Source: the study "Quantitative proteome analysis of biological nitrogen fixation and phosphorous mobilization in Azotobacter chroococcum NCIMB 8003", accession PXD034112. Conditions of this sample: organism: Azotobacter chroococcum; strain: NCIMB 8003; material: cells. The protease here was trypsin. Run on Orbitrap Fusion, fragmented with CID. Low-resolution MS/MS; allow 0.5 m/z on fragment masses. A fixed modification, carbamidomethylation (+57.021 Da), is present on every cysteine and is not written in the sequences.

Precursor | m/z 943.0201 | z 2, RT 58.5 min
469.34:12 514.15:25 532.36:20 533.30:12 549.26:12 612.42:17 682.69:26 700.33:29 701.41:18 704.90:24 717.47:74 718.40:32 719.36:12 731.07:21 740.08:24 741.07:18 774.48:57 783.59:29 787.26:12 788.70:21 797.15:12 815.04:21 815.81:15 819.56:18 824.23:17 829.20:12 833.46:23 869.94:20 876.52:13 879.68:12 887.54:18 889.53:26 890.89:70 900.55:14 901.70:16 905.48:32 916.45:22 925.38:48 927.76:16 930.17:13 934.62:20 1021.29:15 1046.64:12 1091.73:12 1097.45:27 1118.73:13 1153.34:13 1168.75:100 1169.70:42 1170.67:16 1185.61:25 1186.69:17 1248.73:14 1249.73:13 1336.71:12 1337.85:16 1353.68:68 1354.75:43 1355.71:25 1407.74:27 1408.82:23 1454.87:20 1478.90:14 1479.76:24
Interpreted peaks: y6 (549.26) | y8 +PA (717.47) | y10 +TA (889.53) | y13 +PAK (1185.61) | y15 +PA (1353.68) | y16 +T (1454.87) | b5 (532.36) | b7 +PA (700.33) | b11 (1097.45) | b12 +A (1168.75) | b14 +PA (1336.71) | b15 +A (1407.74) | b16 +A (1478.90) | b19^2 +SVD (890.89) | b5-H2O (514.15) | b13-NH3 (1248.73) | y8 M+1 (718.40) | b12 M+1 (1169.70) | y13 M+1 (1186.69) | b13-NH3 M+1 (1249.73) | y15 M+1 (1354.75) | b15 M+1 (1408.82)
Match: LGLFTPAPAKTAPAAASVDS
Estimated probability: 0.99
Other candidates: none in contention
Theoretical neutral mass: 1883.9993 Da | Error: +14.0 ppm | Bonds covered: 10 of 19 | Observed mass: 1884.026 Da